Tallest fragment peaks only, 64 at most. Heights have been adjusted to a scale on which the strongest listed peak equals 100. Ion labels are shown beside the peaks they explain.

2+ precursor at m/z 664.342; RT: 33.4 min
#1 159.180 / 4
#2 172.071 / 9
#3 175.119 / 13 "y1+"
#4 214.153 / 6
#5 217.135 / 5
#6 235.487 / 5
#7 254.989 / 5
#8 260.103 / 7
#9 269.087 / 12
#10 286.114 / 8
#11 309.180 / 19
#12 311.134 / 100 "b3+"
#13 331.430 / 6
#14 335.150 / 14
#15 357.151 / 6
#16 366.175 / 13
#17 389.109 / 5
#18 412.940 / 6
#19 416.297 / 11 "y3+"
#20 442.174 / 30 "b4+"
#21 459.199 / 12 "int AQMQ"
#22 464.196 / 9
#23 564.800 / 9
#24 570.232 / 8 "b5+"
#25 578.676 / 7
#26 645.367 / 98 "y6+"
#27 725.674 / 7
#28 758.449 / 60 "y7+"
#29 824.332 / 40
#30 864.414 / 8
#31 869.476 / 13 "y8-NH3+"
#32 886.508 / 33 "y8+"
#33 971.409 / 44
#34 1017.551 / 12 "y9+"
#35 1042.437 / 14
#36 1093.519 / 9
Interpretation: [Gln->pyro-Glu]-QAQMQIGGDIKR (confidence 0.99)
Mods: cyclisation to pyroglutamate on the N-terminus; Chemical formula: C55H94N18O18S; Calculated monoisotopic mass: 1326.6714 Da; Intensity explained: 59%; Bond coverage: 6 of 11; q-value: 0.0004; Residues whose order the peaks leave open: Q1-Q3, G7-D9, I10-K11

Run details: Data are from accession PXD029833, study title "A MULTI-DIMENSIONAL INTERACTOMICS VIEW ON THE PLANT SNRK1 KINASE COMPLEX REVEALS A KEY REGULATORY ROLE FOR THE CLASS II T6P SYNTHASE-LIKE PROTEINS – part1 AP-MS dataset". Biological source: Arabidopsis thaliana. Proteins were subjected to digestion with trypsin.